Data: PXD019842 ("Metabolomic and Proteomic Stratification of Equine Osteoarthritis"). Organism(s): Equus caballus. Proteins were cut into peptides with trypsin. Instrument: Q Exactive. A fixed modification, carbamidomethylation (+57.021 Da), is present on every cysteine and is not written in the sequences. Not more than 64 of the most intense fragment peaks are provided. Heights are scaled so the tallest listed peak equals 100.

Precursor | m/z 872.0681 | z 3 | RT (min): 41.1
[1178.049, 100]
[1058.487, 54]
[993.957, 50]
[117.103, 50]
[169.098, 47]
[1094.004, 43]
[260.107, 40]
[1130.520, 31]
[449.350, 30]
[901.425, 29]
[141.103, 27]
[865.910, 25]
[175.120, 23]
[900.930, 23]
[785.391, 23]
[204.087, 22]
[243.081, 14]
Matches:
  VCPAAEGEACGGALGRPCAPGLQCR (confidence 0.90)
Modified residues: only the fixed ones
Elemental formula: C104H172N36O35S4
Monoisotopic mass: 2613.1669 Da
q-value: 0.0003
From protein: HtrA serine peptidase 4 (HTRA4, F6QQ32)
Residues: 71-95
Precursor neutral mass: 2613.182 Da
Order not shown by the fragments: V1-C2, P3-A4, A5-E6, G7-E8, A9-C10, G11-R16, P17-C24
Ion assignments: 141.10 int PA-CO | 169.10 int PA | 175.12 y1 | 260.11 b2 | 785.39 y15++ | 900.93 y17++ | 901.43 y17++ isotope | 993.96 y19++ | 1058.49 y9 | 1094.00 y21++ | 1178.05 y23++